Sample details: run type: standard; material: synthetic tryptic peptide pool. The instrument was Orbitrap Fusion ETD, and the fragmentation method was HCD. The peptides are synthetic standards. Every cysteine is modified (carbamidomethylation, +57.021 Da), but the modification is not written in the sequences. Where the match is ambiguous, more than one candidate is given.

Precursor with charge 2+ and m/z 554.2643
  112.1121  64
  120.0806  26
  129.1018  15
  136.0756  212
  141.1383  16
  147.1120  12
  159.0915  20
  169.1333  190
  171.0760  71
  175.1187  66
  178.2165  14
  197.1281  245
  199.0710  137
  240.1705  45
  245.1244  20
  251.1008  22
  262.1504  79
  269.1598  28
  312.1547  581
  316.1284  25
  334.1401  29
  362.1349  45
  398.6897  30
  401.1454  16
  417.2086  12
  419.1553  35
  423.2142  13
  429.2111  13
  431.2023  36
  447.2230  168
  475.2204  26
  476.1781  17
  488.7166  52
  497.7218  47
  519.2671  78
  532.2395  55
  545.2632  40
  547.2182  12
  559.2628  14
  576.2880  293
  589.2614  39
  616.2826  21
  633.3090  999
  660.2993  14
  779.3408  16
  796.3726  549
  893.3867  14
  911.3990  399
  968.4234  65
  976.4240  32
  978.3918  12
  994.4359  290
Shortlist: {"[Delta:H(2)C(2)]-LGDYGGAWSR": 0.70}
Precursor neutral mass: 1106.514 Da
Matched peaks:
  112.1121  64 a1
  120.0806  26 none
  129.1018  15 none
  136.0756  212 imm(Y)
  141.1383  16 none
  147.1120  12 none
  159.0915  20 imm(W)
  169.1333  190 a2
  171.0760  71 none
  175.1187  66 y1
  178.2165  14 none
  197.1281  245 b2
  199.0710  137 none
  240.1705  45 none
  245.1244  20 y2-NH3
  251.1008  22 none
  262.1504  79 y2
  269.1598  28 none
  312.1547  581 b3
  316.1284  25 none
  334.1401  29 none
  362.1349  45 none
  398.6897  30 y7²⁺
  401.1454  16 none
  417.2086  12 none
  419.1553  35 none
  423.2142  13 none
  429.2111  13 none
  431.2023  36 y3-NH3
  447.2230  168 a4
  475.2204  26 b4
  476.1781  17 none
  488.7166  52 none
  497.7218  47 none
  519.2671  78 y4
  532.2395  55 b5
  545.2632  40 precursor-H2O²⁺
  547.2182  12 none
  559.2628  14 y5-NH3
  576.2880  293 y5
  589.2614  39 b6
  616.2826  21 y6-NH3
  633.3090  999 y6
  660.2993  14 b7
  779.3408  16 y7-NH3
  796.3726  549 y7
  893.3867  14 y8-H2O
  911.3990  399 y8
  968.4234  65 y9
  976.4240  32 none
  978.3918  12 none
  994.4359  290 none